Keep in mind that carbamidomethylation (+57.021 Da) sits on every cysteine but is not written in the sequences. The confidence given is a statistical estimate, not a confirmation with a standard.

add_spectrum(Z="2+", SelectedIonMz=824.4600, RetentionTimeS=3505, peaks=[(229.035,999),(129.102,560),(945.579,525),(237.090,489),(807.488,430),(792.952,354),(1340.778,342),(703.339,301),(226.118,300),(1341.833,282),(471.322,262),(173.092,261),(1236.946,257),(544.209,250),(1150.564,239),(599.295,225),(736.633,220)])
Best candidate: KKLTPITYPQGLAM[+15.9949]A [highly likely]
PTMs: oxidation on M14
Formula: C75H126N18O21S
Calculated mass: 1646.9066 Da
Mass error: -0.7 ppm
Share of listed intensity explained: 35%
Cleavages seen: 4 of 14
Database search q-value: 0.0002
Assignments: 237.09 (y2) | 703.34 (y7) | 471.32 (b4) | 945.58 (b8) | 1340.78 (b12) | 173.09 (y2-CH4SO)

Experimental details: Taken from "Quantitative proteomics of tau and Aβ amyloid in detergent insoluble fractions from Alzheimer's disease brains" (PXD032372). Sample: Homo sapiens. The sample: material: frontal cortex; clinical group: Alzheimer's disease. The sample was digested using Lys-N. Instrument used: Orbitrap Eclipse. Fragmentation used: HCD.